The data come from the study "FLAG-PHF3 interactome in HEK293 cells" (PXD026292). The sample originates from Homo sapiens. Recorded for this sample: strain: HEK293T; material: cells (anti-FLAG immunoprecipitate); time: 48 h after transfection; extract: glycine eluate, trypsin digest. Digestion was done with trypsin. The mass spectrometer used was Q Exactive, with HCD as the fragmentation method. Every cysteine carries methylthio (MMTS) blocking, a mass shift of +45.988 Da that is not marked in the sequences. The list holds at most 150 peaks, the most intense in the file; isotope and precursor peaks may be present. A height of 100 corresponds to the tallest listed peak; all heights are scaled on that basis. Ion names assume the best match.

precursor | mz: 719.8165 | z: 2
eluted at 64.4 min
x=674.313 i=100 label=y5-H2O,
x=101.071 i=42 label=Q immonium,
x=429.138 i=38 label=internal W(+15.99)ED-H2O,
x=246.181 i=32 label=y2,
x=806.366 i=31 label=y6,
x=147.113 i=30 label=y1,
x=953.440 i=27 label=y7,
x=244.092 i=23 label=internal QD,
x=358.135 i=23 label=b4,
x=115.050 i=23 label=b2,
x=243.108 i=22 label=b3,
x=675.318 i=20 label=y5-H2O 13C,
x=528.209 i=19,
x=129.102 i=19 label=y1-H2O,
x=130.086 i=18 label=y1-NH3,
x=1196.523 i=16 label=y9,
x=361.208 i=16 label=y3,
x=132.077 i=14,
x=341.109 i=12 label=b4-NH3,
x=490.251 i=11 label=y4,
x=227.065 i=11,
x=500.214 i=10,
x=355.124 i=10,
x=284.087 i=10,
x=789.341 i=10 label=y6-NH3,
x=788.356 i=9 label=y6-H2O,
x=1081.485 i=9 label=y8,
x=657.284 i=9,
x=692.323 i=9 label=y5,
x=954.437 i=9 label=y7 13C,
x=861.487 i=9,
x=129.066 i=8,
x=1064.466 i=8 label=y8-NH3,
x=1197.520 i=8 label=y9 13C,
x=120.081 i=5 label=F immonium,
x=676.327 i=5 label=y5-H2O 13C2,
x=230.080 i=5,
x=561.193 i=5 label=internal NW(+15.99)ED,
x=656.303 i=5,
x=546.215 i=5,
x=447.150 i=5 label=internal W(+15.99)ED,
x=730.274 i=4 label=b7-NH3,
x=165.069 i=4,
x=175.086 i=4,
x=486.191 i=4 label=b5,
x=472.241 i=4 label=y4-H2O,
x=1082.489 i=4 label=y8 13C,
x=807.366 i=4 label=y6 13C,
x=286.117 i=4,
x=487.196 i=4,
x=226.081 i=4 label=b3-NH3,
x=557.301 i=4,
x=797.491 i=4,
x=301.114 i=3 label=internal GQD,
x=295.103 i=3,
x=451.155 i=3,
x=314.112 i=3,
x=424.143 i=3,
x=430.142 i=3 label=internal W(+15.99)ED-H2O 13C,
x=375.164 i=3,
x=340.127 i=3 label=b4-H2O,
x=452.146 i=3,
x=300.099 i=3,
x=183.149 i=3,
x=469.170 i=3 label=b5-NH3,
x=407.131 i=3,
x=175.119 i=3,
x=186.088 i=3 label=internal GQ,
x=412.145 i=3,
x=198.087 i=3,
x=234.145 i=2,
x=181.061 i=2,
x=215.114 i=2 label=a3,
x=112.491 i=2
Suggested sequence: GGQDQFNW(+15.99)EDVK
Chance of being right: 90%
Alternatives: none close
Modifications: oxidation on W8
Theoretical neutral mass: 1437.6161 Da
Error: +1.6 ppm
Matched intensity: 78%
Bonds covered: 10 of 11
Protein match: Multiple myeloma tumor-associated protein 2 (MMTAG2, Q9BU76)
Species: Homo sapiens